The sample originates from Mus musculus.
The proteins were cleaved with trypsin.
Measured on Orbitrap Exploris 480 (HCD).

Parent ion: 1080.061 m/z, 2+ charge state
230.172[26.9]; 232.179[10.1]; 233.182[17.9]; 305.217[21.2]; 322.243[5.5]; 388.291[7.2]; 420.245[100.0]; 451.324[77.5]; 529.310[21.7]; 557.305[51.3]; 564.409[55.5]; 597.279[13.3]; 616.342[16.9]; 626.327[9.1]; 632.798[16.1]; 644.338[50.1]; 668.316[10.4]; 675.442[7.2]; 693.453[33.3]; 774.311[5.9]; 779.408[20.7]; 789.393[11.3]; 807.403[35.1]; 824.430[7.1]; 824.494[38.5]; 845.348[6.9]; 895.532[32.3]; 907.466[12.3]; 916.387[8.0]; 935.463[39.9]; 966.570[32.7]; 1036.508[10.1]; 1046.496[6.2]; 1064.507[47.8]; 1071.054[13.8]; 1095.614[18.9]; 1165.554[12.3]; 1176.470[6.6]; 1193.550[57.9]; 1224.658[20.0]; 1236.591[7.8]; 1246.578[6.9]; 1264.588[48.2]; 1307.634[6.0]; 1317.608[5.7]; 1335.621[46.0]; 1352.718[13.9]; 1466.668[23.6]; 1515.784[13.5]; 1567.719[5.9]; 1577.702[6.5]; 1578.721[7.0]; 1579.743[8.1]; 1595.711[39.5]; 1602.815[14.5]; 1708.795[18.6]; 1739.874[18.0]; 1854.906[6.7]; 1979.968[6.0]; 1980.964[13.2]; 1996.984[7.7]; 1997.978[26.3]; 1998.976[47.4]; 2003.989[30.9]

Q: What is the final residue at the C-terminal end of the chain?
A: Lysine [K].

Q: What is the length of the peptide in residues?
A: Number of residues: 13.

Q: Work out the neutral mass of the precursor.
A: Subtract 1.00728 from the m/z and multiply the result by 2: 2158.107 Da.

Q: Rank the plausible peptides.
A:
1. [TMTpro]-DHSYQEEAAMELK[TMTpro] (prob. 0.99)

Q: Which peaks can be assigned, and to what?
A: 305.217 is cleaved tag | 420.245 is b1 | 451.324 is y1 | 529.310 is a2 | 557.305 is b2 | 564.409 is y2 | 597.279 is b7²⁺ | 616.342 is a3 | 626.327 is b3-H2O | 632.798 is b8²⁺ | 644.338 is b3 | 668.316 is b9²⁺ | 675.442 is y3-H2O | 693.453 is y3 | 779.408 is a4 | 789.393 is b4-H2O | 807.403 is b4 | 824.494 is y4 | 895.532 is y5 | 907.466 is a5 | 935.463 is b5 | 966.570 is y6 | 1036.508 is a6 | 1046.496 is b6-H2O | 1064.507 is b6 | 1071.054 is precursor-H2O²⁺ | 1095.614 is y7 | 1165.554 is a7 | 1193.550 is b7 | 1224.658 is y8 | 1236.591 is a8 | 1246.578 is b8-H2O | 1264.588 is b8 | 1307.634 is a9 | 1317.608 is b9-H2O | 1335.621 is b9 | 1352.718 is y9 | 1466.668 is b10 | 1515.784 is y10 | 1567.719 is a11 | 1577.702 is b11-H2O | 1595.711 is b11 | 1602.815 is y11 | 1708.795 is b12 | 1739.874 is y12

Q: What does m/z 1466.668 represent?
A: The identity of the m/z 1466.668 peak is b10: the first 10 residues (DHSYQEEAAM), charge 1+.

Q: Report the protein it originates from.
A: Myelin-oligodendrocyte glycoprotein (Mog, Q61885), residues 130 to 142.